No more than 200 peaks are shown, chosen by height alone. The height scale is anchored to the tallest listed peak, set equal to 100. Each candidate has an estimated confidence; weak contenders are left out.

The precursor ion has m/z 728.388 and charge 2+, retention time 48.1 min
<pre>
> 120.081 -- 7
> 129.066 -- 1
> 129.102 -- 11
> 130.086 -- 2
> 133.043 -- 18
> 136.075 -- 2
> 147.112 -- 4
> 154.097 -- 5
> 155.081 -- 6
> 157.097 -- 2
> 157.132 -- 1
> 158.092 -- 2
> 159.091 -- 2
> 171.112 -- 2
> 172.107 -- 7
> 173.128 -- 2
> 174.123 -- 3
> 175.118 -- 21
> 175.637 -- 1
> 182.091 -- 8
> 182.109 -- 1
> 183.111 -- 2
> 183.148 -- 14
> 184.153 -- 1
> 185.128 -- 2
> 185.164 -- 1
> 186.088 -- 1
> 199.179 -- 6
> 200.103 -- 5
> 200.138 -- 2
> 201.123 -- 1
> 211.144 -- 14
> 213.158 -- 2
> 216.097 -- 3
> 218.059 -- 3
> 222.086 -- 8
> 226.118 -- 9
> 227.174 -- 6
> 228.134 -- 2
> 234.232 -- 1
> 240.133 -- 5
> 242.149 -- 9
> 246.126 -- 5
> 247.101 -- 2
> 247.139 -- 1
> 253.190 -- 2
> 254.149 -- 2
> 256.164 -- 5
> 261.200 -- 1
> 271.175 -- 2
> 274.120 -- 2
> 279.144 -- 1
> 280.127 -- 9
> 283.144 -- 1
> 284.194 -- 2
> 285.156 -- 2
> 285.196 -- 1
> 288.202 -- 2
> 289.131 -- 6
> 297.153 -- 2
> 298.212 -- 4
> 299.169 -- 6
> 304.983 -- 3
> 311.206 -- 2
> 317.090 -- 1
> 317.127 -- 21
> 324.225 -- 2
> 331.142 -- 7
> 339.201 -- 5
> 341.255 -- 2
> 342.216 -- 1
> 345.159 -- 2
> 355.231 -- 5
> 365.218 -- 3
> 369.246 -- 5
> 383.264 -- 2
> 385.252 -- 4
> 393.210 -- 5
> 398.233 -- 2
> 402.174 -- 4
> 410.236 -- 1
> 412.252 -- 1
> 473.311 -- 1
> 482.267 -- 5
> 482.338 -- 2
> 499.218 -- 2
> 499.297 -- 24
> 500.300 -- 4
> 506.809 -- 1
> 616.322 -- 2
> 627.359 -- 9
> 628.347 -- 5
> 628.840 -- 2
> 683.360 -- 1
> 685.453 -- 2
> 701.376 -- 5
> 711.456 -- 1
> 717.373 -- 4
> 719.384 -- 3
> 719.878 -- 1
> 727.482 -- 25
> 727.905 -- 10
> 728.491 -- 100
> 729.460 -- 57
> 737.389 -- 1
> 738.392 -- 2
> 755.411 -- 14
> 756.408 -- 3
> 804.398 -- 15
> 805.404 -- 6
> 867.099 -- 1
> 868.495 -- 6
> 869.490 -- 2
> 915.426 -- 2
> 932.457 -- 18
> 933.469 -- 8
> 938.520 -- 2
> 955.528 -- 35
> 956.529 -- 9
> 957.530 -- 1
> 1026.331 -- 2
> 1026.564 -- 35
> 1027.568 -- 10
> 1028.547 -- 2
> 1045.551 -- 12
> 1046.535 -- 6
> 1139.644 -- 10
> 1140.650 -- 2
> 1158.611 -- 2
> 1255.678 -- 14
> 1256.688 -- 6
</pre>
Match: VGC[+57.0215]LASLQQPGGIR (confidence 99%)
Cleavages seen: 10 of 13
Protein: DNA-dependent protein kinase catalytic subunit (Prkdc, P97313)
Species: Mus musculus
Assignments:
* 129.102 = a2
* 133.043 = C(cam) immonium
* 157.097 = b2
* 158.092 = y1-NH3
* 175.118 = y1
* 228.134 = int(GGI)
* 271.175 = y2-NH3
* 288.202 = y2
* 289.131 = a3
* 317.127 = b3
* 331.142 = int(GC[+57.0215]L)
* 345.159 = int(C[+57.0215]LA)
* 482.267 = y5-NH3
* 499.297 = y5
* 500.300 = y5 13C
* 627.359 = y6
* 719.384 = parent-H2O(2+)
* 738.392 = y7-NH3
* 755.411 = y7
* 756.408 = y7 13C
* 868.495 = y8
* 955.528 = y9
* 956.529 = y9 13C
* 957.530 = y9 13C2
* 1026.564 = y10
* 1027.568 = y10 13C
* 1139.644 = y11
* 1140.650 = y11 13C

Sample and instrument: Source species: Mus musculus. The peptides result from digestion with trypsin. Data were collected with HCD fragmentation on Q Exactive HF.